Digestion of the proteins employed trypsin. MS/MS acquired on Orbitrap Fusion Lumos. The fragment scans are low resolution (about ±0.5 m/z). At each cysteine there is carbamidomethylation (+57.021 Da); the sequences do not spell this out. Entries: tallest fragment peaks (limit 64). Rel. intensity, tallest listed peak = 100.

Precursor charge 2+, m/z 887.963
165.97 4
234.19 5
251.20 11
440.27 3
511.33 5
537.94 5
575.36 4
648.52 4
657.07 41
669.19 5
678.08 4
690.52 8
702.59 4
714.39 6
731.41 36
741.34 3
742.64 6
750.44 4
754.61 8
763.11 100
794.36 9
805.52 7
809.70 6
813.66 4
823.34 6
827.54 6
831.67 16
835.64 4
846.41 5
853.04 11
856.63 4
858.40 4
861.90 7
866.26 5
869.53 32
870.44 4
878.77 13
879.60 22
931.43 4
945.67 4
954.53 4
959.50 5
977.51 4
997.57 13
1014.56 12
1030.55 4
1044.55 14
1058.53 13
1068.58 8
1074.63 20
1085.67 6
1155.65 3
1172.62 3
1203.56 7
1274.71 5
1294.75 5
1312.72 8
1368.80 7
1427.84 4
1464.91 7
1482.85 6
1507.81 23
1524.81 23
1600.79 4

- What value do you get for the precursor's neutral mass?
  First m/z − 1.00728, then × 2: 1773.911 Da.

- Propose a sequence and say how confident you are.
  * IHPDNLAPADVRETAR, probability 0.99

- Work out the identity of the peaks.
  234.19: b2-NH3
251.20: b2
657.07: y12 2+
690.52: b6
731.41: y6
763.11: y14 2+
831.67: y15 2+
846.41: y7
858.40: b8
878.77: prec-H2O 2+
997.57: y9-NH3
1014.56: y9
1044.55: b10
1068.58: y10-NH3
1085.67: y10
1294.75: y12-H2O
1312.72: y12
1427.84: y13
1507.81: y14-NH3
1524.81: y14
1600.79: b15